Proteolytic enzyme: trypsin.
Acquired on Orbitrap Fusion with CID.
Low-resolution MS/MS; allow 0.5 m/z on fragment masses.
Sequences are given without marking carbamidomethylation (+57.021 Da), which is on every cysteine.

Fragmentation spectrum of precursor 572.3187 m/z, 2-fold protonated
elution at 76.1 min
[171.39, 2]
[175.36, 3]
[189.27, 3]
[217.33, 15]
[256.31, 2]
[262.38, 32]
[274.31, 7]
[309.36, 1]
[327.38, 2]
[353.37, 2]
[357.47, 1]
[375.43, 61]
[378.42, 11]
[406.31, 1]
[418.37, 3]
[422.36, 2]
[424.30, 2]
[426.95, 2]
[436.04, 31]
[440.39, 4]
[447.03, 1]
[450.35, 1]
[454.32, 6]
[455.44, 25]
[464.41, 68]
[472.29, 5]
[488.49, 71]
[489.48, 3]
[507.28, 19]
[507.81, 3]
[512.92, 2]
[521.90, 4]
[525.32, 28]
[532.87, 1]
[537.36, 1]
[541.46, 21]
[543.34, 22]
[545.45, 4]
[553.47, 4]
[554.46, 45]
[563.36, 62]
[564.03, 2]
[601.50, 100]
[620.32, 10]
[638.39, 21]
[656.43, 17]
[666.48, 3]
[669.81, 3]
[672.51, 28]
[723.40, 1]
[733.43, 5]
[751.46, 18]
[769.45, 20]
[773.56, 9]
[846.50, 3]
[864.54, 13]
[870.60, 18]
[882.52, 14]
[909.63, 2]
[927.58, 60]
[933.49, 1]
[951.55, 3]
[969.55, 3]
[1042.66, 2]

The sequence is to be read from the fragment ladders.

The precursor appears at m/z 572.3187 with charge 2+; its neutral mass is 1142.623 Da.

In the y series, reading runs from the C-terminus and begins at water plus a proton (19.018):
y1 175.36: +156.34 = R
y2 262.38: +87.02 = S
y3 375.43: +113.05 = L/I
y4 488.49: +113.06 = L/I
y5 601.50: +113.01 = L/I
y6 672.51: +71.01 = A
y7 773.56: +101.05 = T
y8 870.60: +97.04 = P
y9 927.58: +56.98 = G
MH+ minus the last y ion: 216.05 = tentatively D + T, or E + S, order unknown

b ladder from the N-terminus, baseline proton = 1.007:
b2 217.33: +216.32 = tentatively D + T, or E + S, order unknown
b3 274.31: +56.98 = G
b5 472.29: +197.98 = tentatively P + T, or V + V, order unknown
b6 543.34: +71.05 = A
b7 656.43: +113.09 = L/I
b8 769.45: +113.02 = L/I
b9 882.52: +113.07 = L/I
b10 969.55: +87.03 = S
Subtract the last b ion from the whole peptide (MH+, less water): 156.07 = R

Putting the steps together: [216.32 Da]GPTALLLSR. This is not a full sequence. Read L as L or I.

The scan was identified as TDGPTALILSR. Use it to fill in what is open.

The gap of 216.32 is TD, calculated 216.075.
Calculated mass 1142.630 Da; observed 1142.623 Da.

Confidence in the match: secure, 99%
Peaks accounted for:
175.36 y1+
262.38 y2+
375.43 y3+
488.49 y4+
601.50 y5+
672.51 y6+
773.56 y7+
870.60 y8+
436.04 y8++
927.58 y9+
464.41 y9++
521.90 y10++
217.33 b2+
274.31 b3+
472.29 b5+
543.34 b6+
656.43 b7+
769.45 b8+
882.52 b9+
969.55 b10+
378.42 y7-H2O++
455.44 y9-H2O++
454.32 b5-H2O+
525.32 b6-H2O+
638.39 b7-H2O+
751.46 b8-H2O+
864.54 b9-H2O+
951.55 b10-H2O+
189.27 a2+
563.36 prec-H2O++
489.48 y4+ isotope